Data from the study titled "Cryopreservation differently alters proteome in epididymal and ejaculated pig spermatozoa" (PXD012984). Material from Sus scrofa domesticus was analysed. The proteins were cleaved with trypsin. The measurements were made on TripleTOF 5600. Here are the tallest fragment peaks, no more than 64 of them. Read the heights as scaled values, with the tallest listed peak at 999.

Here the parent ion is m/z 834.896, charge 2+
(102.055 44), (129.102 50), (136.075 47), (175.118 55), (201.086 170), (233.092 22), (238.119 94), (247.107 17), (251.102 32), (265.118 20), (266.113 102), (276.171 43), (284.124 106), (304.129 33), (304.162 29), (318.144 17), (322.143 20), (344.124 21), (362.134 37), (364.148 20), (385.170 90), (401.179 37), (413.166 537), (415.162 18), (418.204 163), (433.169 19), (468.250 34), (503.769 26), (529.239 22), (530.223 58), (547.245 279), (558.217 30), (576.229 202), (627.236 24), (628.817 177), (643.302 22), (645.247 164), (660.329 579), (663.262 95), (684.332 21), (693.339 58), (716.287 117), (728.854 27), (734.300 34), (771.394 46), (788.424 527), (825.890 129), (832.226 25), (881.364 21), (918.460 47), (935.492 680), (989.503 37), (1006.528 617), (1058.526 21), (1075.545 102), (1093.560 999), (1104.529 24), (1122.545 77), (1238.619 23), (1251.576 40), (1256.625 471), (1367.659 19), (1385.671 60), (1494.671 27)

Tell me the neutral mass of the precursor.
1667.777 Da, calculated as (m/z − 1.00728) × 2.

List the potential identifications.
[-17.0265]-QTAEYSAFKLENER (very high)

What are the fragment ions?
1093.56 → y9
935.49 → y7
1006.53 → y8
660.33 → y5
413.17 → b4
788.42 → y6
1256.63 → y10
547.25 → y4
576.23 → b5
628.82 → y10(2+)
201.09 → internal AE
645.25 → b6-18
418.20 → y3
825.89 → precursor-18(2+)
716.29 → b7-18
284.12 → b3
266.11 → b3-18
1075.55 → y9-18
663.26 → b6
385.17 → a4
1122.55 → b10
1385.67 → y11
530.22 → y4-17
693.34 → y11(2+)
175.12 → y1
136.08 → imm. Y
918.46 → y7-17
771.39 → y6-17
102.06 → imm. E
276.17 → internal FK
1251.58 → b11
989.50 → y8-17
401.18 → y3-17
734.30 → b7
468.25 → y7(2+)
251.10 → internal YS
558.22 → b5-18
304.16 → y2
728.85 → y12(2+)
1494.67 → b13
503.77 → y8(2+)
1104.53 → b10-18
1238.62 → y10-18
643.30 → y5-17
233.09 → internal YS-18
529.24 → y4-18
881.36 → b8
684.33 → y11-18(2+)
364.15 → internal AEY
1367.66 → y11-18

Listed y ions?
y1, y2, y3, y4, y5, y6, y7, y8, y9, y10, y11 and y12.

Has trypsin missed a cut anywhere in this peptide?
1, on the C-terminal side of K9.

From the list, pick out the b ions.
b3, b4, b5, b6, b7, b8, b10, b11 and b13.

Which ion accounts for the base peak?
Peak at m/z 1093.560, assigned y9: the last 9 residues (SAFKLENER), charge 1+.